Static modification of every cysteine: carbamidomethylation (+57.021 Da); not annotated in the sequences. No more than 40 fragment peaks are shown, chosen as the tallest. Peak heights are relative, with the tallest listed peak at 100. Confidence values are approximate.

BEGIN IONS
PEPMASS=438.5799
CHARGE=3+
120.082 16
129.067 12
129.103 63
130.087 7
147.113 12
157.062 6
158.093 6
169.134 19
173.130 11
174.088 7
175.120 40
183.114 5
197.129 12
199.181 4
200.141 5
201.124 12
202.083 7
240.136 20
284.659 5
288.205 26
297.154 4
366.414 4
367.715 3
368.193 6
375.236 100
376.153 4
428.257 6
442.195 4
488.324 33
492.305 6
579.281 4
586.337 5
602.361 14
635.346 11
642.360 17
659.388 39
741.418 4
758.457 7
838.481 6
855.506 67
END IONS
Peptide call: NSEKPVGNISLR (prob. 0.99)
Mods: none
Monoisotopic mass: 1312.7099 Da
Mass error: +6.0 ppm
Intensity explained: 71%
Backbone bonds with an ion: 10 of 11
Residues whose order the peaks leave open: N1-S2
Fragment annotation:
- 158.09: y1-NH3
- 169.13: int(PV-CO)
- 173.13: int(IS-CO)
- 174.09: a2
- 175.12: y1
- 183.11: int(IS-H2O)
- 197.13: int(PV)
- 201.12: int(IS)
- 202.08: b2
- 288.21: y2
- 368.19: int(PVGN)
- 375.24: y3
- 428.26: y8++
- 442.20: b4-NH3
- 488.32: y4
- 492.31: y9++
- 602.36: y5
- 642.36: y6-NH3
- 659.39: y6
- 741.42: y7-NH3
- 758.46: y7
- 838.48: y8-NH3
- 855.51: y8

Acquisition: The material is from Arabidopsis thaliana. Experimental condition: strain: Col-0; genotype: wild type; material: seedlings (cotyledons); treatment: lincomycin; time: 6 days after sowing; extract: soluble protein fraction. The sample was digested using trypsin. Run on Q Exactive.